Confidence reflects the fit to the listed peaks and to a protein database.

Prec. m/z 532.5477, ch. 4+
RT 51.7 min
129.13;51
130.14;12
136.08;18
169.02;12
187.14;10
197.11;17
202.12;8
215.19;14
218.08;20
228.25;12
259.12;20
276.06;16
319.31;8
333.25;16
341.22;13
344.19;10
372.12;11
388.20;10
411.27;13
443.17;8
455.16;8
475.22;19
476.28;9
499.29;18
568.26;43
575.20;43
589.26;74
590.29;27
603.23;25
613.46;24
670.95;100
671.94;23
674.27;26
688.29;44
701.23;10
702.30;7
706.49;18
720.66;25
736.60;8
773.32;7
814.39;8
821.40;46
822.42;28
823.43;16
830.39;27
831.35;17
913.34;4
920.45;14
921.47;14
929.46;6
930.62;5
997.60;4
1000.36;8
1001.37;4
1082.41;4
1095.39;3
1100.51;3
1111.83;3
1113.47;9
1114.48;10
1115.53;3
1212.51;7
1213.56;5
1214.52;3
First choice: KVIGELGGKDLDDVVNSGLAK
Confidence: 0.99
PTMs: none; Monoisotopic mass: 2126.1583 Da; Mass error: +1.6 ppm; Bond coverage: 10 of 20; Protein match: Large ribosomal subunit protein P2 (rplp2l.S, A4FVF5); Position in protein: 41-61; Species: Xenopus laevis
Interpreted peaks: y1-H2O (129.13), y2 (218.08), b2 (228.25), b10+++ (333.25), b3 (341.22), y4 (388.20), y5 (475.22), b10++ or a5 (499.29), y6 (589.26), y6 iso1 (590.29), b12++ (613.46), b13++ (670.95), y7 (688.29), b14++ (720.66), b10 (997.60), y20++ or y10-NH3 (1000.36)

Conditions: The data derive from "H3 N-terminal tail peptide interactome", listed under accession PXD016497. The sample derives from Xenopus laevis. Conditions of this sample: material: egg extract; extract: biotinylated H3.3 N-terminal tail peptide pull-down, streptavidin beads. The protease used was trypsin. Instrument: Orbitrap Fusion; fragmentation: HCD. Low-resolution MS/MS; allow 0.5 m/z on fragment masses.